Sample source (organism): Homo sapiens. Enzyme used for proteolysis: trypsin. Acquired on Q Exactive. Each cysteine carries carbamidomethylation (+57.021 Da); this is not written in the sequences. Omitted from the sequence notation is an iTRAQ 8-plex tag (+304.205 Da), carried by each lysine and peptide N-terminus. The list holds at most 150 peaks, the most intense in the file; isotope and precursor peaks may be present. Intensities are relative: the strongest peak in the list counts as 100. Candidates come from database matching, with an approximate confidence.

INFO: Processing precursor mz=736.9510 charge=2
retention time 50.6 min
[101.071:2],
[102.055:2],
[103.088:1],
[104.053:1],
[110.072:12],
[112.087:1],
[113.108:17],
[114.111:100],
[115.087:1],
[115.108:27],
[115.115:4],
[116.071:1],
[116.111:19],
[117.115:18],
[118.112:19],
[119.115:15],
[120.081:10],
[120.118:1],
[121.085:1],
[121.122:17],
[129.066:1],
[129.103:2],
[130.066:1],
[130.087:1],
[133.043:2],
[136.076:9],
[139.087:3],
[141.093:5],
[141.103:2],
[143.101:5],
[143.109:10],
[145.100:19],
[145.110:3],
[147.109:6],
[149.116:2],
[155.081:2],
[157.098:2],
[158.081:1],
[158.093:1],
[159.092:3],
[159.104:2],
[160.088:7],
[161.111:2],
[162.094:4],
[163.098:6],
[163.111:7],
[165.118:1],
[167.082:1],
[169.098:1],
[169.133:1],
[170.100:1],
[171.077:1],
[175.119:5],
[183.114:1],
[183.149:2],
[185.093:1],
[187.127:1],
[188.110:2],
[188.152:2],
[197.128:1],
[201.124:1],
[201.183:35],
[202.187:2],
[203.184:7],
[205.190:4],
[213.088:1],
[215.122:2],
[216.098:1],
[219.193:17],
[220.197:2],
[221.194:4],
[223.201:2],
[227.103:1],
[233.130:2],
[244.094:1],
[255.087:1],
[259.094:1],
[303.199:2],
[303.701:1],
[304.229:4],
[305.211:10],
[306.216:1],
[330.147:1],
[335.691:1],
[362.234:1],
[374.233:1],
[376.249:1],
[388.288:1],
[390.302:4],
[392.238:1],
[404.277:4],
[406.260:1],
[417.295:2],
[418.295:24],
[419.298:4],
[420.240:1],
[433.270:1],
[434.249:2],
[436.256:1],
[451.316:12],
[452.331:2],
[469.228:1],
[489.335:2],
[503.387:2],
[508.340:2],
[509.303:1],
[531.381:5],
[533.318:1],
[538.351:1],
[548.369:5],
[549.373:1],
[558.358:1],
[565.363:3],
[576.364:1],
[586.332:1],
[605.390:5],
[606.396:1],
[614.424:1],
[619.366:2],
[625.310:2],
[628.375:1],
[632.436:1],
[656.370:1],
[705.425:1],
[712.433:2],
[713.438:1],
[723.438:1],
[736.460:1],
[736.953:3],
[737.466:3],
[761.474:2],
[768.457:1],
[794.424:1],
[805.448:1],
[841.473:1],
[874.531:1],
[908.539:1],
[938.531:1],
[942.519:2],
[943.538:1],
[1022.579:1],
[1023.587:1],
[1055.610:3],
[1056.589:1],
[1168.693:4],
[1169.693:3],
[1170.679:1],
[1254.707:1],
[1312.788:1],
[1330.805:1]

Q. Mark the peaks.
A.
- y1 +K, 451.316
- y2 +N, 565.363
- y3 +F, 712.433
- y4 +E, 841.473
- y5 +T, 942.519
- y6 +L, 1055.610
- b1 +L, 418.295
- b2 +L, 531.381
- b3 +T, 632.436
- b4 +E, 761.474
- b5 +F, 908.539
- b6 +N, 1022.579
- b3-H2O, 614.424
- a1, 390.302
- a2, 503.387
- parent^2+, 736.953
- imm(E), 102.055
- intact tag, 305.211
- reporter, 113.108
- reporter, 114.111
- reporter, 115.108
- reporter, 115.115
- reporter, 116.111
- reporter, 117.115
- reporter, 118.112
- reporter, 119.115
- reporter, 120.118
- reporter, 121.122
- intact tag isotope, 306.216
- b1 isotope, 419.298
- y3 isotope, 713.438
- b6 isotope, 1023.587

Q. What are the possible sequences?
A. LLTEFNK (very high, 98%)

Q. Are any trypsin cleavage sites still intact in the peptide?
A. No missed cleavages.

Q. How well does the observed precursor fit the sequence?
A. The deviation from the calculated m/z of 736.9503 is +1.0 ppm.